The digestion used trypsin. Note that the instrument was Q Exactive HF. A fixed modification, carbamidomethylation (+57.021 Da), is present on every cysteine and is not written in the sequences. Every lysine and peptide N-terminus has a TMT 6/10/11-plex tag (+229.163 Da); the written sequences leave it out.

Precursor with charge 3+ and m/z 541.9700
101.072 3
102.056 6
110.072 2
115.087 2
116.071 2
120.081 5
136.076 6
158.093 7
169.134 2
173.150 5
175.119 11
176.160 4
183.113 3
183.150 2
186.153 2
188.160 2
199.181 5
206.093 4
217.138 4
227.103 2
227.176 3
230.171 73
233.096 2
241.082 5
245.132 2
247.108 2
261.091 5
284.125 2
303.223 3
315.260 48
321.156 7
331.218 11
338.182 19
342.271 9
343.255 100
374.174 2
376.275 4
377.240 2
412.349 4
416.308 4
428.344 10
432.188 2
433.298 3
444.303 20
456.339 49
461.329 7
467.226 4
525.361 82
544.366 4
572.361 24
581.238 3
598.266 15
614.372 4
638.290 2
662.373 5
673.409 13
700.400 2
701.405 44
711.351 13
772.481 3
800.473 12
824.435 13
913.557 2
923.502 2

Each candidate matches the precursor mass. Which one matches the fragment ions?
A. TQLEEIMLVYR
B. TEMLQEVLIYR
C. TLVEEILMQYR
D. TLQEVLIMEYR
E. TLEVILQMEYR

Chosen: D (TLQEVLIMEYR). b and y ions with a match: 6 for A, 3 for B, 4 for C, 13 for D and 6 for E.

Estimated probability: 0.90
Assignments:
y1: 175.119
y2: 338.182
y3: 467.226
y4: 598.266
y5: 711.351
y6: 824.435
y7: 923.502
b1: 331.218
b2: 444.303
b3: 572.361
b4: 701.405
b5: 800.473
b6: 913.557
y1-17: 158.093
y2-17: 321.156
y4-17: 581.238
a1: 303.223
a2: 416.308
a3: 544.366
a4: 673.409
a5: 772.481
int. IME: 374.174
imm. Q: 101.072
imm. E: 102.056
imm. Y: 136.076
whole tag: 230.171